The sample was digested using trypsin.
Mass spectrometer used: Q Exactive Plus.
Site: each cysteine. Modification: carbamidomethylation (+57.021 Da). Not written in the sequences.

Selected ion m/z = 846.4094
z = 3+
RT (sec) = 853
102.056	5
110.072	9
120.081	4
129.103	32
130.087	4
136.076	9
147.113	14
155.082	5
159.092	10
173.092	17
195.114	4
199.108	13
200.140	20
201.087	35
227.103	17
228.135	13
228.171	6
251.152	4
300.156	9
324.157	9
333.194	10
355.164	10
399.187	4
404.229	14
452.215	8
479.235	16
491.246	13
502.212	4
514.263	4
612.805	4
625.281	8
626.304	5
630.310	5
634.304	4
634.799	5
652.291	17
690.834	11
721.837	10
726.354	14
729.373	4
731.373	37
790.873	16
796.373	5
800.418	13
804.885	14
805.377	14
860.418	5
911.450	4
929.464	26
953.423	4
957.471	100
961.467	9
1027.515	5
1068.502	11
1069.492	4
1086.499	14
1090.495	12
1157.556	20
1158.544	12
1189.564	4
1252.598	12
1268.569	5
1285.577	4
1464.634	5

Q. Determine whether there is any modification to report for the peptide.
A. No modification to report.

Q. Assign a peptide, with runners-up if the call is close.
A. AEVKKEDEPPEQAEPEPTEAWK 99%

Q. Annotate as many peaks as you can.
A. {"147.113": "y1", "333.194": "y2", "404.229": "y3", "731.373": "y6", "860.418": "y7", "957.471": "y8", "479.235": "y8++", "1086.499": "y9", "1157.556": "y10", "804.885": "y14++", "201.087": "b2", "300.156": "b3", "800.418": "b7", "929.464": "b8", "1252.598": "b11", "690.834": "b12++", "726.354": "b13++", "790.873": "b14++", "129.103": "y1-H2O", "130.087": "y1-NH3", "1068.502": "y9-H2O", "1069.492": "y9-NH3", "1268.569": "y11-NH3", "634.304": "y11-H2O++", "634.799": "y11-NH3++", "796.373": "y14-NH3++", "911.450": "b8-H2O", "173.092": "a2", "195.114": "internal-PP", "199.108": "internal-PT", "227.103": "internal-EP", "228.171": "internal-VK", "324.157": "internal-EPP", "355.164": "internal-PEQ", "399.187": "internal-PTEA", "452.215": "internal-PPEQ", "502.212": "internal-KEDE", "625.281": "internal-PEPTEA", "652.291": "internal-PPEQAE", "102.056": "immonium E", "159.092": "immonium W"}

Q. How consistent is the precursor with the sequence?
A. Since the calculated m/z is 846.4063, the error works out to +3.7 ppm.